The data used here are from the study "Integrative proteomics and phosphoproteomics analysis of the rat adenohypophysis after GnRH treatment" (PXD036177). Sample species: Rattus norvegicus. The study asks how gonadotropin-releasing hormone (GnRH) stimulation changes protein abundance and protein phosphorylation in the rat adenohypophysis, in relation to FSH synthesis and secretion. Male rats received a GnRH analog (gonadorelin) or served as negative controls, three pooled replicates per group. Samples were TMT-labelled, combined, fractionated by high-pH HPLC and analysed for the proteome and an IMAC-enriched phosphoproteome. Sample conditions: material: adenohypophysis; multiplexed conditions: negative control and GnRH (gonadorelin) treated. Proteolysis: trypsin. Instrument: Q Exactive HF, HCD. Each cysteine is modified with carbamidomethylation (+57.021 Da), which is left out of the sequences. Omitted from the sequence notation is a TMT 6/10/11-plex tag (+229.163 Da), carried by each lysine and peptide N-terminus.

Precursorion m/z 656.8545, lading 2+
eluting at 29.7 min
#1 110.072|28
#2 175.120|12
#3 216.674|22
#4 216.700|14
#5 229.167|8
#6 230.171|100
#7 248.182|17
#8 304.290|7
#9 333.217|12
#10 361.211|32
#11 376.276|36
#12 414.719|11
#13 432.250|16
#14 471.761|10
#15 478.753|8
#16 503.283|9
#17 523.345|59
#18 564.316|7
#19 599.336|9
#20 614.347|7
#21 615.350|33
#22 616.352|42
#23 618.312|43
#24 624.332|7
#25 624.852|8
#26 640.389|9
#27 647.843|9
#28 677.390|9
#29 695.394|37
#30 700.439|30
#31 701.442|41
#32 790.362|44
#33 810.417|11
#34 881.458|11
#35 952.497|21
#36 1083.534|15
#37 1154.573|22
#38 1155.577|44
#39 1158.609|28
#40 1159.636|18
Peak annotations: 376.276: y1, 523.345: y2, 695.394: y4, 810.417: y5, 881.458: y6, 952.497: y7, 361.211: b1, 432.250: b2, 503.283: b3, 618.312: b4, 790.362: b6, 333.217: a1, 647.843: p-18^2, 230.171: tag ion
Ranking:
- MAADGDFK (prob. 99%)
Monoisotopic mass: 1311.6899 Da; Intensity explained: 49%; Cleavages seen: 6 of 7; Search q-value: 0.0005; Protein: Galectin-1 (Lgals1, P11762); Protein's organism: Rattus norvegicus; Cleavage: one end was not made by the enzyme; Order not fixed by the main ion series: G5-D6